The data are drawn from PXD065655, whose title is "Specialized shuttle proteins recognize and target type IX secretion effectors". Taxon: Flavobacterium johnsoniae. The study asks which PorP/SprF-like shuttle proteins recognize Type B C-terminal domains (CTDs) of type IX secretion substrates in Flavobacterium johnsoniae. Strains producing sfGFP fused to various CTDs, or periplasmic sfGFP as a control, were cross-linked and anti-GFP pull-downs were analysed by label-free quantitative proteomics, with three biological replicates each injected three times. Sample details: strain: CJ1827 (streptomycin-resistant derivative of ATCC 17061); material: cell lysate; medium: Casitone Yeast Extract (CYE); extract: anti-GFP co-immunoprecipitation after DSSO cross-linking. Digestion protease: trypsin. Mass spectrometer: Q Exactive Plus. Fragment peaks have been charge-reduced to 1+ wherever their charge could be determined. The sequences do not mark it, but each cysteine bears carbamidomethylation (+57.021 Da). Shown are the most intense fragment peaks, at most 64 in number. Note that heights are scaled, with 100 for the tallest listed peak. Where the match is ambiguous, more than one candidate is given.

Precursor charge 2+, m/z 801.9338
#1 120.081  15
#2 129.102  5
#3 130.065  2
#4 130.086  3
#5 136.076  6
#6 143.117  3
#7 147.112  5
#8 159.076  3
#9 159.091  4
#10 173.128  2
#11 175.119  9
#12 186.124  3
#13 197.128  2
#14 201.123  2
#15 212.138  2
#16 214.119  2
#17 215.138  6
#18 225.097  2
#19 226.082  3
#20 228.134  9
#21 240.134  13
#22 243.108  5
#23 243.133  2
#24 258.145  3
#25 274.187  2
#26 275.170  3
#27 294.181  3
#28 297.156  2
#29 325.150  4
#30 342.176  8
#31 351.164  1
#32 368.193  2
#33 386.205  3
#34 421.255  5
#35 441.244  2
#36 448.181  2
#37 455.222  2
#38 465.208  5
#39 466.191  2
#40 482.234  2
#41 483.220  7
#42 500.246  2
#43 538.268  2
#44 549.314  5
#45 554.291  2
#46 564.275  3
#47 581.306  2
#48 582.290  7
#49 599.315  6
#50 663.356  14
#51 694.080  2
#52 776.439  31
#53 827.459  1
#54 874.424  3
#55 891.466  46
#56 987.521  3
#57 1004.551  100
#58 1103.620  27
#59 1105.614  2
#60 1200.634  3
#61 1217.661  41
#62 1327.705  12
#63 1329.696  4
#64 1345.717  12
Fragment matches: y1 175.12, y2 274.19, y3 421.26, y4 549.31, y5 663.36, y6 776.44, y7 891.47, y8 1004.55, y9 1103.62, y10 1217.66, y11 1345.72, b2 159.08, b3 258.15, b4 386.21, b5 500.25, b6 599.32, y8-NH3 987.52, y10-NH3 1200.63, y11-H2O 1327.71, b3-H2O 240.13, b4-H2O 368.19, b5-H2O 482.23, b5-NH3 483.22, b6-H2O 581.31, b6-NH3 582.29, int. TV-CO 173.13, int. NV-CO 186.12, int. TV 201.12, int. NV 214.12, int. VQ 228.13, int. QN 243.11, int. VQN 342.18, int. VQNV 441.24, Imm-F 120.08
Top candidate: GTVQNVLDLNQFVR - secure
Mods: none | Molecular formula: C70H115N21O22 | Calculated monoisotopic mass: 1601.8526 Da | Intensity explained: 83% | Order not fixed by the main ion series: G1-T2